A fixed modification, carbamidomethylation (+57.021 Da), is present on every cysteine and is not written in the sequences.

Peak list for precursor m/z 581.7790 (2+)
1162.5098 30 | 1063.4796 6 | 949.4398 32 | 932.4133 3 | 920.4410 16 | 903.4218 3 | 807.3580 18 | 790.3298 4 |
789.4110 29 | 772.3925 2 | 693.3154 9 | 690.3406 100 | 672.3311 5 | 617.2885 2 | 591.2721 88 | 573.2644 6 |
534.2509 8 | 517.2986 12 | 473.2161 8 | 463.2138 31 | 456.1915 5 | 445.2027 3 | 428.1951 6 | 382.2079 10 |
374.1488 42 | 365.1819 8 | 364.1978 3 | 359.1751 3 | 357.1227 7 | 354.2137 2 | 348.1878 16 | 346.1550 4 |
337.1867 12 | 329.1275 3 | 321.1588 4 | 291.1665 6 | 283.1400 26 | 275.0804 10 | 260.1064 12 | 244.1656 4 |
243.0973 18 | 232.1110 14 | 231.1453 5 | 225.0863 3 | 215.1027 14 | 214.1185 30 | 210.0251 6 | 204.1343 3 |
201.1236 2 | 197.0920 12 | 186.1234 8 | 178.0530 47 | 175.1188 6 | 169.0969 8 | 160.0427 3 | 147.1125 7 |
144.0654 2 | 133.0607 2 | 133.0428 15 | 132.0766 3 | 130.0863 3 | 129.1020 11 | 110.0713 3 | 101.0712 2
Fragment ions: 147.11: y1 +K | 204.13: y2 +G | 291.17: y3 +S | 348.19: y4 +G | 463.21: y5 +N(deam) | 534.25: y6 +A | 591.27: y7 +G | 690.34: y8 +V | 789.41: y9 +V | 949.44: y10 +C | 1063.48: y11 +N | 214.12: b2 +VN | 374.15: b3 +C | 473.22: b4 +V | 129.10: y1-18 | 130.09: y1-17 | 445.20: y5-18 | 672.33: y8-18 | 932.41: y10-17 | 197.09: b2-17 | 357.12: b3-17 | 456.19: b4-17 | 186.12: a2 | 346.16: a3 | 573.26: parent-17^2 | 232.11: internal CV-28 | 260.11: internal CV | 275.08: internal NC | 359.18: internal CVV | 133.04: imm C(cam)
Putative IDs: {"VNCVVGAN(deam)GSGK": "99%"}
Modified residues: deamidation on N8
Formula: C46H79N15O18S
Mass error: -1.2 ppm
Backbone bonds with an ion: 11 of 11
Order taken from the database: none

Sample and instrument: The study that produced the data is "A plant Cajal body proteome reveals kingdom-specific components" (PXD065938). Species of origin: Nicotiana benthamiana. Experimental condition: material: leaf nuclear fractions and isolated Cajal bodies; extract: fluorescence-activated sorted nuclei and particles, crosslink reversed; method: label-free, Orbitrap Exploris 480, top20 HCD; pooled peak list. Protein digestion was performed with trypsin. The software merged each recognised isotope cluster into one peak at charge 1.